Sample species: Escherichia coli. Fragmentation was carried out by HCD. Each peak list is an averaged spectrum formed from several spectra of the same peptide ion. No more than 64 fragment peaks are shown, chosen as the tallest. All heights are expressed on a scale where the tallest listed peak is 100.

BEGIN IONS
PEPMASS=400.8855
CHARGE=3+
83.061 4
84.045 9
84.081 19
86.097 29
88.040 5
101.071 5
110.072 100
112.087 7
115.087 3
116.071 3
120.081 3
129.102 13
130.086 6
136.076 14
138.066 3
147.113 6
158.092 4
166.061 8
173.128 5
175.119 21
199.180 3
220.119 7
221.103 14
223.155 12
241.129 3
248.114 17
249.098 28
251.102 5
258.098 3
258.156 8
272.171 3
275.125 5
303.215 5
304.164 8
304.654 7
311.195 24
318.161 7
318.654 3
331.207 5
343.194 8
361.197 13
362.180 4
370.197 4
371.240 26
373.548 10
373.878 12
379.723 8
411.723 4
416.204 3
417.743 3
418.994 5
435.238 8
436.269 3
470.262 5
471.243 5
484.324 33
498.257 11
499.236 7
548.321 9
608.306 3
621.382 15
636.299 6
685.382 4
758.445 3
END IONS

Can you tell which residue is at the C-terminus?
Arginine (R)

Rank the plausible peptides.
QHIHHLIM(+15.99)R
Confidence: confident

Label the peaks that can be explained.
[(175.119, "y1"), (435.238, "y3"), (548.321, "y4"), (685.382, "y5"), (343.194, "y5(2+)"), (411.723, "y6(2+)"), (158.092, "y1-17"), (258.156, "y2-64"), (371.240, "y3-64"), (484.324, "y4-64"), (621.382, "y5-64"), (311.195, "y5-64(2+)"), (758.445, "y6-64"), (379.723, "y6-64(2+)"), (248.114, "b2-18"), (249.098, "b2-17"), (361.197, "b3-18"), (362.180, "b3-17"), (498.257, "b4-18"), (499.236, "b4-17"), (636.299, "b5-17"), (318.161, "b5-18(2+)"), (318.654, "b5-17(2+)"), (101.071, "a1"), (275.125, "internal HH"), (84.045, "imm Q-17"), (86.097, "imm L/I"), (110.072, "imm H"), (112.087, "imm R-17")]

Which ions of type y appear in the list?
y1, y3, y4, y5 and y6.

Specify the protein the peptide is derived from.
Undecaprenyl-phosphate alpha-N-acetylglucosaminyl 1-phosphate transferase (wecA, P0AC78), residues 278 to 286.